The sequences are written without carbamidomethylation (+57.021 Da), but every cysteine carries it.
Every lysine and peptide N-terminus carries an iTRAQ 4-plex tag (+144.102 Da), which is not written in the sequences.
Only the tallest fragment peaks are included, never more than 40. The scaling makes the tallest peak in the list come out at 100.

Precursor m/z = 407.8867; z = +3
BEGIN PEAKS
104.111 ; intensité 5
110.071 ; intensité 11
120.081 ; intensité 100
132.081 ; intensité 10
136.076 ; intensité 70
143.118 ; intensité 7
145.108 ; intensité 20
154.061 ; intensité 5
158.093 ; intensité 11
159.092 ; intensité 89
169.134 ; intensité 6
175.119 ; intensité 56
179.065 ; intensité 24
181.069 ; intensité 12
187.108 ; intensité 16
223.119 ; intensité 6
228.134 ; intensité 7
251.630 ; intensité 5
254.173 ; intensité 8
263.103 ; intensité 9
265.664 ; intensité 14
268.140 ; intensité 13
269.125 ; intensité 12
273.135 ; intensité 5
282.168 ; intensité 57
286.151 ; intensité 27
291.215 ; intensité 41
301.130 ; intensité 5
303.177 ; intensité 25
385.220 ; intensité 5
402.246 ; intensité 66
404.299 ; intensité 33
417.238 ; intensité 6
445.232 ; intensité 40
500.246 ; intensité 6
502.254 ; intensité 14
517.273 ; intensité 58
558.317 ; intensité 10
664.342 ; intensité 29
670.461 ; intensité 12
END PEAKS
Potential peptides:
1. HYLFDVQR | 99%
Elemental formula: C54[13C]3H84N15[15N]O14
Precursor mass error: -3.4 ppm
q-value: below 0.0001
From protein: ATP synthase peripheral stalk subunit b, mitochondrial (Atp5pb, Q9CQQ7)
Protein positions: 164-171
Organism: Mus musculus
Residues whose order the peaks leave open: none
Annotated peaks: 110.071 imm. H, 120.081 imm. F, 136.076 imm. Y, 145.108 cleaved tag, 158.093 y_1-NH3, 175.119 y_1, 223.119 b_2++, 228.134 int VQ, 254.173 a_1, 263.103 int FD, 282.168 b_1, 286.151 y_2-NH3, 303.177 y_2, 385.220 y_3-NH3, 402.246 y_3, 417.238 a_2, 445.232 b_2, 500.246 y_4-NH3, 517.273 y_4, 558.317 b_3, 664.342 y_5

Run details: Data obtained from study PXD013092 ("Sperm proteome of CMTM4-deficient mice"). Organism(s): Mus musculus. Conditions of this sample: material: sperm; itraq mix: Cmtm4 knockout and wild type. Proteins were proteolysed with trypsin. Data were collected on Q Exactive.